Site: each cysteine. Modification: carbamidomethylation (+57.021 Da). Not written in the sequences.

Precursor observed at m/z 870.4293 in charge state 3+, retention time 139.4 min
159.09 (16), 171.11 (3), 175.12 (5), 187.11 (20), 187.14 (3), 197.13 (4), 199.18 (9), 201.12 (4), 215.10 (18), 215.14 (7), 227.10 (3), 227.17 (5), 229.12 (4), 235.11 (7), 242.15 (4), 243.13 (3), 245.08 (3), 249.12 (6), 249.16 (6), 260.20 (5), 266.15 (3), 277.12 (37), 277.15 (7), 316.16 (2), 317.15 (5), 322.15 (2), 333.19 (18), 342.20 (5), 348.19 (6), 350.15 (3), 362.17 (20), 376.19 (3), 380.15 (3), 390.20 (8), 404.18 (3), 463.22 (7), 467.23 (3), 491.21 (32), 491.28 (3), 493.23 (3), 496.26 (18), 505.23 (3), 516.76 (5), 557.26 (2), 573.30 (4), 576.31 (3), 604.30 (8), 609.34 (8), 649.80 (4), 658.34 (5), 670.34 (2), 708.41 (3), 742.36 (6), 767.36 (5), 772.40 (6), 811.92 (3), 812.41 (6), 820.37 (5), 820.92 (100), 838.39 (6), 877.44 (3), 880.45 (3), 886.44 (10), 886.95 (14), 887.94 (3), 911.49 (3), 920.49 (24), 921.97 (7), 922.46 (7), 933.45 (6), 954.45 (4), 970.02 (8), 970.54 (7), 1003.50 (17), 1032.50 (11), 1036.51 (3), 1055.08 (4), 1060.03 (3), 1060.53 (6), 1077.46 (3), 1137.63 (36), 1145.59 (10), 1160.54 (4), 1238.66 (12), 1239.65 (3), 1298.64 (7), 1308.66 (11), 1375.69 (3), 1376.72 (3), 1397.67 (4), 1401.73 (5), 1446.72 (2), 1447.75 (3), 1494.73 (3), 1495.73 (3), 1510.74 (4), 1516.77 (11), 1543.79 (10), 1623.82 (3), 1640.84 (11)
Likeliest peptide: DVFEIYAMPPAHTNSDLVIYWK, probability 99%
Mods: none
Chemical formula: C123H177N27O34S
Calculated monoisotopic mass: 2608.2672 Da
Share of listed intensity explained: 61%
Bond coverage: 14 of 21
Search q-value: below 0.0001
From protein: Beta lactamase (cphA2, O67103)
Protein positions: 168-189
Neutral mass: 2608.266 Da
Order taken from the database: D1-V2, H12-L17, W21-K22
Fragment assignments:
  333.19 y2+
  496.26 y3+
  609.34 y4+
  708.41 y5+
  1375.69 y11+
  1446.72 y12+
  1543.79 y13+
  772.40 y13++
  1640.84 y14+
  820.92 y14++
  886.44 y15++
  921.97 y16++
  1003.50 y17++
  1060.03 y18++
  215.10 b2+
  362.17 b3+
  491.21 b4+
  604.30 b5+
  767.36 b6+
  838.39 b7+
  316.16 y2-NH3+
  1623.82 y14-NH3+
  811.92 y14-H2O++
  812.41 y14-NH3++
  877.44 y15-H2O++
  187.11 a2+
  463.22 a4+
  201.12 int(DL-CO)
  215.14 int(EI-CO)
  229.12 int(DL)
  235.11 int(YA)
  243.13 int(EI)
  249.12 int(FE-CO)
  249.16 int(IY-CO)
  266.15 int(PPA)
  277.12 int(FE)
  277.15 int(IY)
  322.15 int(YW-CO)
  348.19 int(IYA)
  350.15 int(YW)
  376.19 int(VFE)
  390.20 int(FEI)
  159.09 immonium W
  886.95 y15++ isotope
  1060.53 y18++ isotope

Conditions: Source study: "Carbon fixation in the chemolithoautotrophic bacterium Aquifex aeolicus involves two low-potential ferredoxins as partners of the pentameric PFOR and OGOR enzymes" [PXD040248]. In terms of species, the sample is from Aquifex aeolicus. Sample details: strain: VF5; material: cells; medium: SME mineral medium with thiosulfate under H2/CO2; time: late exponential phase; extract: total protein extract (5% SDS), S-Trap digestion. Digestion of the proteins employed trypsin. Run on Q Exactive, fragmented with HCD.